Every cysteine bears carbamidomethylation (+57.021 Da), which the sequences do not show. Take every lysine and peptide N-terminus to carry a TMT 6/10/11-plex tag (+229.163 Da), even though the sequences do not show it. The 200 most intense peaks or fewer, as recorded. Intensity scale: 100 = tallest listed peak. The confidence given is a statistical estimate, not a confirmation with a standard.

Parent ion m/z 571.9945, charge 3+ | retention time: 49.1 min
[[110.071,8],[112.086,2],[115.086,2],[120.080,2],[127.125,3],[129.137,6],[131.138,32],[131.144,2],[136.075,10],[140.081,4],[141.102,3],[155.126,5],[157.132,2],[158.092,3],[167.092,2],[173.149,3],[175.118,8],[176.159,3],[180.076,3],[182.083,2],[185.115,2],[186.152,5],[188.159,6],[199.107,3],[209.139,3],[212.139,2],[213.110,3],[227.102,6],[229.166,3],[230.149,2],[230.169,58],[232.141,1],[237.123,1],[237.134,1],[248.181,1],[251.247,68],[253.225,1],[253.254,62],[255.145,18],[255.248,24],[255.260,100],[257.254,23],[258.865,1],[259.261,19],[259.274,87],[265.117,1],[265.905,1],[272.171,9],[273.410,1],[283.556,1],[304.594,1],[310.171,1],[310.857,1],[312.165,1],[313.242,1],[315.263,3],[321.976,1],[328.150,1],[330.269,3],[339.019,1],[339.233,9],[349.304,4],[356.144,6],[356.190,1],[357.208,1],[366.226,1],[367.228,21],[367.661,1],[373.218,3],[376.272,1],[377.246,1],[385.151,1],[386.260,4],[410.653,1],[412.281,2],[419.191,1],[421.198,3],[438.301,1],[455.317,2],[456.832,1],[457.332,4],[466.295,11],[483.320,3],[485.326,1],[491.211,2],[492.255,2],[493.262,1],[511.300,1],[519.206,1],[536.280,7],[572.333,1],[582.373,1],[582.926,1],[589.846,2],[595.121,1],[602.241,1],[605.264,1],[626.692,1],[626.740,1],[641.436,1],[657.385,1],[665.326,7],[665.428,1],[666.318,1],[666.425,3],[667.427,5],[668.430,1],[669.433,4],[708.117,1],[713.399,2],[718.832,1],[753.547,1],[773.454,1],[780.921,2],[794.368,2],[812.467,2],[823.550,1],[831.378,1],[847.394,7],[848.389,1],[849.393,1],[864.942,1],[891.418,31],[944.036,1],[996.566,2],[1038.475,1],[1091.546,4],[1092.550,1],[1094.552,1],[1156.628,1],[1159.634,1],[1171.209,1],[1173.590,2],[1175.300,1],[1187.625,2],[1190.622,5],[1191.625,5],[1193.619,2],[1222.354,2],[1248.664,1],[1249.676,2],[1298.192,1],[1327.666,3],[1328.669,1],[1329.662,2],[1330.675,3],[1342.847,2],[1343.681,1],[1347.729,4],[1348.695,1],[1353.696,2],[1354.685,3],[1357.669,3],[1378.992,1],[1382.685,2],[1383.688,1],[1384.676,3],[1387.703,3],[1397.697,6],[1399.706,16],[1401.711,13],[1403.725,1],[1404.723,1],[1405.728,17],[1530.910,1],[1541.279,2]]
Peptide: HVKPEEYTPR
Probability correct: 99%
PTMs: only the fixed ones
Molecular formula: C72[13C]8H126N18[15N]2O21
Theoretical neutral mass: 1712.9615 Da
Precursor mass error: +0.1 ppm
Intensity explained: 28%
Cleavages seen: 9 of 9
Taxon: Mytilus galloprovincialis
Stretches of unproven order: none
Assigned peaks: immonium H = 110.071; immonium R-NH3 = 112.086; reporter ion = 127.125; reporter ion = 129.137; reporter ion = 131.138; reporter ion = 131.144; immonium Y = 136.075; y1-NH3 = 158.092; y1 = 175.118; intact tag = 230.169; y2-NH3 = 255.145; y2 = 272.171; a1 = 339.233; y3-NH3 = 356.190; b1 = 367.228; y3 = 373.218; b3++ = 412.281; a2 = 438.301; b2 = 466.295; y4 = 536.280; b6++ = 589.846; y5 = 665.326; y6 = 794.368; b3 = 823.550; y7 = 891.418; y8 = 1248.664; y8 isotope = 1249.676

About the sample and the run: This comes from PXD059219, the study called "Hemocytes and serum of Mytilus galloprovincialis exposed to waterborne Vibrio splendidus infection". Biological source: Mytilus galloprovincialis. The protein sample was treated with trypsin for digestion. Instrument used: LTQ Orbitrap Elite.